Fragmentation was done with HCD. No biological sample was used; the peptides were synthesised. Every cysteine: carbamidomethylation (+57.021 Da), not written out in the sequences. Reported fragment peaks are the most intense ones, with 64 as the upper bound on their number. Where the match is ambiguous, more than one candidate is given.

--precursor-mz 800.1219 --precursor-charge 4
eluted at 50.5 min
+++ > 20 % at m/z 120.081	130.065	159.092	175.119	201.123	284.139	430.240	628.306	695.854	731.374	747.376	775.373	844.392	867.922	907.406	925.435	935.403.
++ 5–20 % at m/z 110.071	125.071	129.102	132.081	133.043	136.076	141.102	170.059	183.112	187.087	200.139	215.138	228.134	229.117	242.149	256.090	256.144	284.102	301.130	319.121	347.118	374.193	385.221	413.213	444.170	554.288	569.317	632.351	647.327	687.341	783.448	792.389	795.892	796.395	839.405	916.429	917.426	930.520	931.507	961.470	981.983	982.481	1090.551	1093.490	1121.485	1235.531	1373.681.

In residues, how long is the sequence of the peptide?
It contains 26 residues.

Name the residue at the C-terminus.
The residue is arginine (R).

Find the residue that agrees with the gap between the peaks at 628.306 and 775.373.
Observed 147.067, residue mass 147.068, matched to phenylalanine (F).

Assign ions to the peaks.
120.081 imm F
133.043 imm C(cam)
159.092 imm W
175.119 y1
200.139 internal-NL-28
201.123 a2
215.138 internal-TL
228.134 internal-NL
229.117 b2
256.144 internal-PW-28
284.139 internal-PW
301.130 internal-WN
319.121 internal-CW-28
347.118 internal-CW
385.221 b3
413.213 y4-17
430.240 y4
444.170 internal-PWC
554.288 y9^2
569.317 y5-17
628.306 b5
647.327 y10^2
687.341 y11-17^2
695.854 y11^2
731.374 y12^2
747.376 a6
775.373 b6
783.448 y7-17
795.892 y13^2
796.395 y13^2 isotope
839.405 y14^2
867.922 y15^2
907.406 a7
916.429 y16-18^2
925.435 y16^2
930.520 y8-17
935.403 b7
981.983 y17^2
982.481 y17^2 isotope
1090.551 y9-17
1093.490 a8
1121.485 b8
1235.531 b9
1373.681 y11-17

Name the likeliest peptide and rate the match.
DLRENFCWNLDGSEAPWCFTLRPGTR (almost certain)

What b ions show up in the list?
b2, b3, b5, b6, b7, b8 and b9.